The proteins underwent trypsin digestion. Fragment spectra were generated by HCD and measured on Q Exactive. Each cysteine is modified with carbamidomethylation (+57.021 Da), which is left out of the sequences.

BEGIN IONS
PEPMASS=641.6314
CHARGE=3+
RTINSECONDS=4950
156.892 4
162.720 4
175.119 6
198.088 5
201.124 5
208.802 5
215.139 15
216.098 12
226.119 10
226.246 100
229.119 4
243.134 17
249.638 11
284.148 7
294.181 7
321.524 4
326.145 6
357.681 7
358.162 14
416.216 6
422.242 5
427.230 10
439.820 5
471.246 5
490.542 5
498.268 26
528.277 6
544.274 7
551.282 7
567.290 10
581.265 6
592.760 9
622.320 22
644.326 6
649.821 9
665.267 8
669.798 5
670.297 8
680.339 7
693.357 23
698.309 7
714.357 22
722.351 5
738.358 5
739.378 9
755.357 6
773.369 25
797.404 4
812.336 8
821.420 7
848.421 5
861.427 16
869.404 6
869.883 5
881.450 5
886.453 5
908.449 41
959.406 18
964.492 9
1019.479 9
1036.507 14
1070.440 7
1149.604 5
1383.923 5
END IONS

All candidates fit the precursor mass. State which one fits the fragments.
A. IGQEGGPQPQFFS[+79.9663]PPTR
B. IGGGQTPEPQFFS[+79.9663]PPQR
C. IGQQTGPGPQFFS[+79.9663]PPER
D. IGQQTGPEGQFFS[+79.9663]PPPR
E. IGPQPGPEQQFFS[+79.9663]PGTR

Select C (IGQQTGPGPQFFS[+79.9663]PPER). The number of matched b and y ions is 1 for A, 1 for B, 13 for C, 5 for D and 1 for E.

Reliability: very high
Assignments: {"y1": 175.119, "y4++": 249.638, "y5-H3PO4++": 284.148, "y6-H3PO4++": 357.681, "b4": 427.230, "y4": 498.268, "b5": 528.277, "b6-H2O": 567.290, "y9++": 592.760, "y5": 665.267, "y11++": 669.798, "y11++ M+1": 670.297, "y12++": 698.309, "y6-H3PO4": 714.357, "b8-NH3": 722.351, "b8": 739.378, "y6": 812.336, "y7-H3PO4": 861.427, "y7": 959.406, "b10": 964.492, "y8-NH3": 1070.440}
Likely also present: IEDLSSQIQSQAAEQFK, charge 3, m/z 641.32; its peaks: b2 243.134, y2 294.181, b3 358.162, y3 422.242, b4 471.246, y4 551.282, y5 622.320, y6 693.357, b7 773.369, y7 821.420, b8 886.453, y8 908.449, y9 1036.507